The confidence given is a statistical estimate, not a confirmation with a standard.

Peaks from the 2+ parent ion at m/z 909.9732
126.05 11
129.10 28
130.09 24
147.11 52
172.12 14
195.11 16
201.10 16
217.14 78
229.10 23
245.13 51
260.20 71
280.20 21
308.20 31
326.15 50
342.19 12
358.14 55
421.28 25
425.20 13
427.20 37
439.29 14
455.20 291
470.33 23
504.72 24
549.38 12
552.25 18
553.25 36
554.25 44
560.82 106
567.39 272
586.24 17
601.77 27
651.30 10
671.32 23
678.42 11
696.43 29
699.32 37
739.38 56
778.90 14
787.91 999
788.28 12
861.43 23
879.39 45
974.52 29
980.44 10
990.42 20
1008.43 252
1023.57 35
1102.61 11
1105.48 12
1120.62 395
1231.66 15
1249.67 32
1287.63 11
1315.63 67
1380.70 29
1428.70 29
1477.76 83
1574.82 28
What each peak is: 787.91 y14^2; 1120.62 y10; 455.20 int(PPME); 567.39 y5; 560.82 y10^2; 1477.76 y13; 217.14 a2; 260.20 y2; 739.38 y13^2; 358.14 int(PME); 147.11 y1; 245.13 b2; 326.15 int(PPM); 554.25 int(PPTEE); 699.32 b6; 1023.57 y9; 1249.67 y11; 308.20 int(LPP); 1380.70 y12; 696.43 y6; 129.10 y1-H2O; 1574.82 y14; 421.28 int(PPII); 130.09 y1-NH3; 229.10 int(PM); 470.33 y4; 671.32 a6; 552.25 int(PPMEP); 195.11 int(PP); 201.10 int(PM-CO); 1231.66 y11-H2O; 778.90 y14-H2O^2; 425.20 int(EPPT); 342.19 b3; 678.42 y6-H2O; 1102.61 y10-H2O; 651.30 int(PPTEEP)
Potential peptides:
  MLPPMEPPTEEPPIIK: very strong
PTMs: none
Molecular formula: C83H135N17O24S2
Explained intensity: 81%
Bonds covered: 11 of 15
Observed mass: 1817.932 Da
Stretches of unproven order: M1-L2, P8-E10, P13-I14

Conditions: Sample from Maribacter sp. MAR_2009_72. The sample: strain: MAR_2009_72 (DSM 29384); material: cells; medium: HaHa_100V with 0.3 g/L casamino acids; treatment: galactose; dose: 2 g/L; time: harvest at OD600 0.25. The proteins had been digested by trypsin. Spectra were recorded on Q Exactive HF using HCD fragmentation.